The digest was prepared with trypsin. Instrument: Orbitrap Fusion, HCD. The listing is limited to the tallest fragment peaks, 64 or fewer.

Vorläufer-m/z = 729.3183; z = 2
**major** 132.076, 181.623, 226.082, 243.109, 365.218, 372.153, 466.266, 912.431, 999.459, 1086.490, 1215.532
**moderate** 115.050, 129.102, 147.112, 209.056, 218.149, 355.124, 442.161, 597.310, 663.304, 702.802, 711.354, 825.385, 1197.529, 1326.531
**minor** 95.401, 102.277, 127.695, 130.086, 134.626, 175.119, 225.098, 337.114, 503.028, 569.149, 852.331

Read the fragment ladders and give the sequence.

The precursor is at m/z 729.3183, its charge is 2+, and its neutral mass is 1456.622 Da.

In the y series, reading runs from the C-terminus and begins at water plus a proton (19.018):
y1 147.112: +128.094 = K
y2 218.149: +71.037 = A
y3 365.218: +147.069 = F
y4 466.266: +101.048 = T
y5 597.310: +131.044 = M
y6 711.354: +114.044 = N
y7 825.385: +114.031 = N
y8 912.431: +87.046 = S
y9 999.459: +87.028 = S
y10 1086.490: +87.031 = S
y11 1215.532: +129.042 = E
From the final y ion to the full peptide (MH+): 242.10 = maybe N + Q; order not shown

Stepping through the b ions from the N-terminus, beginning from a proton (1.007):
b2 243.109: +242.102 = maybe N + Q; order not shown
b3 372.153: +129.044 = E

Together the steps give {242.102}ESSSNNMTFAK, with each open stretch written as its mass.

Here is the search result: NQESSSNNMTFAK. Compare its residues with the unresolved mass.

NQ accounts for the 242.102 gap (calc. 242.102).
The peptide's calculated mass is 1456.625 Da.

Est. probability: 99%
Assignments:
- b2, 243.109
- y10, 1086.490
- b2-NH3, 226.082
- y11, 1215.532
- y9, 999.459
- y8, 912.431
- y4, 466.266
- b3, 372.153
- y3, 365.218
- y7, 825.385
- y2, 218.149
- y1-H2O, 129.102
- b3-NH3, 355.124
- y11-H2O, 1197.529
- b4-NH3, 442.161
- y5, 597.310
- y1, 147.112
- y6, 711.354
- b2-H2O, 225.098
- y1-NH3, 130.086